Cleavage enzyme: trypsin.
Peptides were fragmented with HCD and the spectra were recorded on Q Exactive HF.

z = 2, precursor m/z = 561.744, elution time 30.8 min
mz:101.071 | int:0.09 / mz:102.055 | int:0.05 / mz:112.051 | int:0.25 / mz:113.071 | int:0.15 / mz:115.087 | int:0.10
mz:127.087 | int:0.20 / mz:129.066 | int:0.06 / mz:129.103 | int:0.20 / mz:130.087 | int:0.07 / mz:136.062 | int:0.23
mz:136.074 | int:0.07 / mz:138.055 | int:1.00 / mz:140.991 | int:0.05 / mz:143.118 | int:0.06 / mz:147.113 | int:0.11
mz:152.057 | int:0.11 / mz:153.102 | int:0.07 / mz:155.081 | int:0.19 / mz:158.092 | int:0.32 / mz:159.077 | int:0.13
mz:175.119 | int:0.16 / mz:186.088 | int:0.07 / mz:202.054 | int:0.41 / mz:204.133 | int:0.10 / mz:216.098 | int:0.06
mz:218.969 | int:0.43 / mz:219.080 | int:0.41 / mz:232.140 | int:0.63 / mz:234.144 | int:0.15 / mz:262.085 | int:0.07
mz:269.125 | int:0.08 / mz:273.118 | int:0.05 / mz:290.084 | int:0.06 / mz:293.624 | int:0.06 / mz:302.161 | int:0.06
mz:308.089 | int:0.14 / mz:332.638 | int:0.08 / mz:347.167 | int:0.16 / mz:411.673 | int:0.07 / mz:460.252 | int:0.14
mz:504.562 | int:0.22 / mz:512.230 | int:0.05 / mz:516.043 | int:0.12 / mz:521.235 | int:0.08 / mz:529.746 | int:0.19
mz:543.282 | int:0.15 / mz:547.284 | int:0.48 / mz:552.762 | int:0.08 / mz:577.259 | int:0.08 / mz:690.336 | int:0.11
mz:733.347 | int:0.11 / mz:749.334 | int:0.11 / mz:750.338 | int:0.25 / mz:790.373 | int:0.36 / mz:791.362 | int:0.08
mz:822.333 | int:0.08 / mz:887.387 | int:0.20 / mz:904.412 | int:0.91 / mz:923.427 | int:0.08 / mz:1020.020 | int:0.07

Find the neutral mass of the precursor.
1121.473 Da. Working: subtract the proton mass 1.00728 from the m/z, then multiply by 2.

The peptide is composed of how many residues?
Residues: 10.

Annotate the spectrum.
y1 175.119 | y2 232.140 | y3 347.167 | y4 460.252 | y5 547.284 | y6 733.347 | y7 790.373 | y8 904.412 | b2 219.080 | y1-NH3 158.092 | y8-NH3 887.387 | b2-CH4SO 155.081 | b3-CH4SO 269.125 | parent-CH4SO++ 529.746

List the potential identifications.
AM(+15.99)NGE(+57.02)SLDGR (90%)